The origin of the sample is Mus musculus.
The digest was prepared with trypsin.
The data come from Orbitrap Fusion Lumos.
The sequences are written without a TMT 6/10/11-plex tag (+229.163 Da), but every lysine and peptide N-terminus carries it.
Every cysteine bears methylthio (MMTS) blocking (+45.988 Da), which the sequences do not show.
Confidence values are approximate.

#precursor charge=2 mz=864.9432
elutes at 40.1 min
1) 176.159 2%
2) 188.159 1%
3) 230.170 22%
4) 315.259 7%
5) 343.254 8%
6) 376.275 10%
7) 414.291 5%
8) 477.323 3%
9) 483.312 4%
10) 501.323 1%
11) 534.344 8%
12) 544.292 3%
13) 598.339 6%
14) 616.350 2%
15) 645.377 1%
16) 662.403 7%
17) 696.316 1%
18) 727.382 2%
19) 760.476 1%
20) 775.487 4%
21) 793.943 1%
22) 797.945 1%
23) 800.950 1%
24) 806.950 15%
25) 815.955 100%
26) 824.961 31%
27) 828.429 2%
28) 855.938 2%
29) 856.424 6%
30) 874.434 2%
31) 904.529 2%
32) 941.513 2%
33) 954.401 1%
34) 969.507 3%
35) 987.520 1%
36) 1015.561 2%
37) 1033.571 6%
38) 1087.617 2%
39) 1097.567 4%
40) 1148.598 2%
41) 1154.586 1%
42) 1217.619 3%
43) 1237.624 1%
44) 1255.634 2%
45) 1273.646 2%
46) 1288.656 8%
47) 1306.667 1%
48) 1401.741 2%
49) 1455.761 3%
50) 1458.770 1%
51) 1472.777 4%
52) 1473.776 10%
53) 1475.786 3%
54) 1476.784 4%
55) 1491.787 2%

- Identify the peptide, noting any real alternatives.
  IAS[Phospho]DEEIQGTK
ID confidence: 0.99
Alternatives: none

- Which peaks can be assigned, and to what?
  230.170 cleaved tag | 315.259 a1 | 343.254 b1 | 376.275 y1 | 414.291 b2 | 477.323 y2 | 483.312 b3-98 | 534.344 y3 | 598.339 b4-98 | 645.377 y4-17 | 662.403 y4 | 696.316 b4 | 727.382 b5-98 | 775.487 y5 | 815.955 prec-98(2+) | 855.938 prec-18(2+) | 856.424 prec-17(2+) | 904.529 y6 | 954.401 b6 | 969.507 b7-98 | 1015.561 y7-18 | 1033.571 y7 | 1097.567 b8-98 | 1148.598 y8 | 1154.586 b9-98 | 1217.619 y9-98 | 1255.634 b10-98 | 1288.656 y10-98

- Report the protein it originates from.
  Palladin (Palld, Q9ET54), residues 899 to 909 (shared; other genes: 1).

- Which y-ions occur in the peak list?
  y1, y2, y3, y4, y5, y6, y7 and y8.

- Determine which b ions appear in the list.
  b1, b2, b4 and b6.

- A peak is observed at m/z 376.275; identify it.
  m/z 376.275 is y1: the last residue (K), charge 1+.